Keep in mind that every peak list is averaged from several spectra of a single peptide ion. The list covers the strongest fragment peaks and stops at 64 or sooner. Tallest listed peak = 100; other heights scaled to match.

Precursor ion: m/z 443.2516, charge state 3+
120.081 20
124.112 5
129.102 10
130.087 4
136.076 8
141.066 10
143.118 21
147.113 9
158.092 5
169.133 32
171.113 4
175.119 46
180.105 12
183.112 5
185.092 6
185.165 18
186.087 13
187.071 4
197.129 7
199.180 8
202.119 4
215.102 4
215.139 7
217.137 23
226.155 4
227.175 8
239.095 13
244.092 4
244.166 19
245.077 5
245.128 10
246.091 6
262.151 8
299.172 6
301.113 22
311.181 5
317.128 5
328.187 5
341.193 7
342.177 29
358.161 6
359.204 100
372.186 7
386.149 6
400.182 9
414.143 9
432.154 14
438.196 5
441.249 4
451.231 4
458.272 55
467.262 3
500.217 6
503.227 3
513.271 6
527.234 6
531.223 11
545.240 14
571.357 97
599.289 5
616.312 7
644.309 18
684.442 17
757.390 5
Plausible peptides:
1. IMGGADVILVPSR, 0.99
Mods: none
Matched intensity: 67%
Taxon: Escherichia coli
Residues whose order the peaks leave open: I1-D6
Peak identities:
ion	m/z
y1-NH3	158.092
internal VP-CO	169.133
y1	175.119
y3²⁺	180.105
internal PS	185.092
internal GGA	186.087
internal AD	187.071
internal VP	197.129
internal IL-CO	199.180
internal DV	215.102
a2	217.137
internal IL	227.175
internal GAD	244.092
internal MGG	246.091
y2	262.151
internal GGAD	301.113
internal MGGA	317.128
internal DVI	328.187
y3-H2O	341.193
y3-NH3	342.177
y3	359.204
y4-NH3	441.249
y4	458.272
b6	545.240
y5	571.357
a7	616.312
b7	644.309
y6	684.442
b8	757.390

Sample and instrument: The sample material stems from Escherichia coli. Fragmentation mode: HCD.